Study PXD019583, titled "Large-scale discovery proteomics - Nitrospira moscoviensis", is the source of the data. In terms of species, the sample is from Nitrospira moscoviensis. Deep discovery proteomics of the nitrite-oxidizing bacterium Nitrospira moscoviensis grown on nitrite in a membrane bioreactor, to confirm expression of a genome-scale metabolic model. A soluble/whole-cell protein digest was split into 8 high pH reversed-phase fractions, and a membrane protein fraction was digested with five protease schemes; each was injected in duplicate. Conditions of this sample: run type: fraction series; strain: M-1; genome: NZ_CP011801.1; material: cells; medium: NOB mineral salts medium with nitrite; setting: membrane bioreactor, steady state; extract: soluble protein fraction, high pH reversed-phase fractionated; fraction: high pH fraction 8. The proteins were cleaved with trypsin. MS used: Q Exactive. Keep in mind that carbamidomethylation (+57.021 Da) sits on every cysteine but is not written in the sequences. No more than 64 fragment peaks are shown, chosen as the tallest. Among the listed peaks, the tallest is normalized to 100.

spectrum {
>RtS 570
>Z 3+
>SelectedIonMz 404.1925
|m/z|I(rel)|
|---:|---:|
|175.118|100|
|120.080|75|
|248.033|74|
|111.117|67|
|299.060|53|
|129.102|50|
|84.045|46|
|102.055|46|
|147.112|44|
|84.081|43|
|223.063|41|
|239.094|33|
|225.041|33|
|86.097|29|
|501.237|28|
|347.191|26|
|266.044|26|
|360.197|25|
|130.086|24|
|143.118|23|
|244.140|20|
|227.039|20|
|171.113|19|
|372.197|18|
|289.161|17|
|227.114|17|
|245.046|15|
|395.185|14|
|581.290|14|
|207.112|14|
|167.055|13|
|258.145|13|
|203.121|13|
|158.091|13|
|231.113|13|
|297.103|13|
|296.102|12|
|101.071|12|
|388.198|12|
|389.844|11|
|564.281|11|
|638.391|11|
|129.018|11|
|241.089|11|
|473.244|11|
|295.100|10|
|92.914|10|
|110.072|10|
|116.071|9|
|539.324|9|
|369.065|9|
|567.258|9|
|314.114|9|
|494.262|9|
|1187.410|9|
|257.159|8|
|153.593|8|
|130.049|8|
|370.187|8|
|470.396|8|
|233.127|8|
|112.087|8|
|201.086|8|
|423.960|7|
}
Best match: SRQEESFAEK (confidence 99%)
Mods: none
Precursor error: -5.7 ppm
Protein: 6-phosphogluconate dehydrogenase (Decarboxylating) (gnd, A0A0K2GAZ1)
Location: 272-281
Organism: Nitrospira moscoviensis
Annotation: 84.045 is imm. E-H2O | 84.081 is imm. K-NH3 | 101.071 is imm. Q | 102.055 is imm. E | 112.087 is imm. R-NH3 | 120.080 is imm. F | 129.102 is y1-H2O | 130.086 is y1-NH3 | 147.112 is y1 | 227.114 is b2-NH3 | 244.140 is b2 | 258.145 is y2-H2O | 347.191 is y3 | 372.197 is b3 | 473.244 is a4 | 494.262 is y4 | 501.237 is b4 | 581.290 is y5